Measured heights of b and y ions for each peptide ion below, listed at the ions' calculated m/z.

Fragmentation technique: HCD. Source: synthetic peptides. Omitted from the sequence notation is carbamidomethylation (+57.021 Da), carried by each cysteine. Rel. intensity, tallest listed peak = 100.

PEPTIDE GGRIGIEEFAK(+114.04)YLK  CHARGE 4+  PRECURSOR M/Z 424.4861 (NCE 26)
```text
1012.546  5 y7
959.495  4 b9
883.504  23 y6
812.426  17 b8
736.435  48 y5
627.840  6 y9++
571.298  12 y8++
554.341  76 b6
546.638  7 y13+++
527.631  32 y12+++
506.777  3 y7++
442.255  58 y6++
441.257  100 b5
424.895  4 b11+++
423.260  60 y3
418.896  3 y9+++
406.717  8 b8++
384.235  23 b4
368.721  15 y5++
277.674  13 b6++
271.151  15 b3
260.197  27 y2
221.132  3 b5++
147.113  42 y1
115.050  22 b2
```

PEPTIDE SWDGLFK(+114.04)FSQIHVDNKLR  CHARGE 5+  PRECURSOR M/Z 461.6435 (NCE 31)
```text
994.579  7 y8
881.495  27 y7
873.476  3 y13++
799.942  12 y12++
744.436  32 y6
678.873  95 y11++
645.368  35 y5
639.355  2 y15+++
620.348  4 y14+++
605.339  100 y10++
582.653  36 y13+++
561.823  15 y9++
559.251  5 b5
533.630  21 y12+++
530.341  17 y4
497.793  21 y8++
452.918  14 y11+++
446.167  15 b4
441.251  54 y7++
416.298  9 y3
403.895  7 y10+++
389.146  8 b3
372.722  7 y6++
294.503  2 y7+++
288.203  29 y2
274.119  40 b2
265.674  53 y4++
208.653  4 y3++
175.119  18 y1
```

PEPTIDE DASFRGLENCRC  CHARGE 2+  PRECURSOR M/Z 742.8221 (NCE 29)
```text
1150.495  1 b10
990.464  3 b9
908.371  13 y7
876.421  8 b8
851.350  2 y6
747.378  3 b7
738.266  5 y5
685.309  100 y11++
653.802  14 b11++
649.790  3 y10++
609.223  10 y4
606.274  3 y9++
577.273  5 b5
532.740  1 y8++
495.180  2 y3
335.150  2 y2
274.103  4 b3
187.071  4 b2
179.048  7 y1
```

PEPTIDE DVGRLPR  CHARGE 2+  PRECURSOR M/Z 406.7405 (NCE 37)
```text
598.378  4 y5
541.357  7 y4
428.225  17 b4
385.256  22 y3
349.227  100 y6++
299.693  12 y5++
272.172  30 y2
271.182  2 y4++
215.103  13 b2
175.119  37 y1
```

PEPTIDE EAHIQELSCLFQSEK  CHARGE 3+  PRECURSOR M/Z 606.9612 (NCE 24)
```text
1328.630  1 b11
1181.562  6 b10
1111.545  2 y9
1068.478  13 b9
998.461  47 y8
911.429  43 y7
908.447  15 b8
845.417  1 y14++
821.415  29 b7
772.364  1 b13++
751.398  58 y6
708.331  65 b6
664.819  2 b11++
638.314  100 y5
591.285  6 b10++
579.289  9 b5
556.276  3 y9++
534.743  7 b9++
499.734  18 y8++
491.246  24 y4
456.218  25 y7++
454.727  18 b8++
451.230  5 b4
411.211  21 b7++
376.203  9 y6++
363.187  25 y3
354.669  12 b6++
338.146  4 b3
319.661  9 y5++
276.155  4 y2
246.127  4 y4++
147.113  8 y1
```

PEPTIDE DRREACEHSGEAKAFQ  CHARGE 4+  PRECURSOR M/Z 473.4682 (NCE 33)
```text
917.389  1 b7
837.410  4 y8
799.360  2 b14++
763.842  8 b13++
750.378  7 y7
699.794  25 b12++
693.357  4 y6
664.276  20 b11++
599.755  4 b10++
582.266  7 b15+++
571.244  3 b9++
564.314  12 y5
540.579  3 y14+++
533.243  33 b14+++
527.728  52 b8++
509.564  13 b13+++
493.277  5 y4
466.865  22 b12+++
459.198  55 b7++
443.186  25 b11+++
400.172  16 b10+++
394.677  6 b6++
381.165  21 b9+++
365.182  2 y3
352.154  39 b8+++
314.662  1 b5++
294.145  17 y2
279.143  4 b4++
214.622  3 b3++
147.076  100 y1
```

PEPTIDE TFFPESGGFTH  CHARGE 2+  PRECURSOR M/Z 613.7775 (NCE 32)
```text
978.432  22 y9
831.363  100 y8
823.362  4 b8
734.310  15 y7
605.268  36 y6
518.236  13 y5
489.719  19 y9++
461.214  6 y4
416.185  55 y8++
404.193  6 y3
396.192  3 b3
257.124  17 y2
249.123  78 b2
156.077  70 y1
```

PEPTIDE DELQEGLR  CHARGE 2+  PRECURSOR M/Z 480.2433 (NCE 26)
```text
715.410  86 y6
615.262  2 b5
602.326  100 y5
486.219  3 b4
474.267  66 y4
358.208  21 y6++
358.161  12 b3
345.224  31 y3
301.666  4 y5++
288.203  3 y2
245.077  94 b2
175.119  8 y1
```

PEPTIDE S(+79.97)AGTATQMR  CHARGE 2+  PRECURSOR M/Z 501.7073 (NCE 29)
```text
835.409  7 y8
764.372  37 y7
707.350  100 y6
606.303  51 y5
535.266  40 y4
434.218  10 y3
382.690  2 y7++
354.179  5 y6++
306.159  8 y2
296.064  4 b3
239.043  5 b2
175.119  7 y1
```

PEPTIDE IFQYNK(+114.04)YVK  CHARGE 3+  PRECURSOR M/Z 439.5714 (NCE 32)
```text
928.489  85 y6
765.425  36 y5
651.382  33 y4
602.311  8 y8++
409.245  43 y3
389.218  15 b3
261.160  27 b2
246.181  46 y2
147.113  100 y1
```

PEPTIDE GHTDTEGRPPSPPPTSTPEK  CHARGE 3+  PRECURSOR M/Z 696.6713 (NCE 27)
```text
971.451  3 b19++
953.494  6 y9
947.463  100 y18++
896.939  35 y17++
858.403  6 b17++
839.426  21 y16++
788.902  9 y15++
724.381  12 y14++
641.253  6 b6
617.819  6 y12++
568.260  6 b11++
477.251  6 y9++
411.162  6 b4
373.208  15 y3
296.135  15 b3
195.088  68 b2
147.113  3 y1
```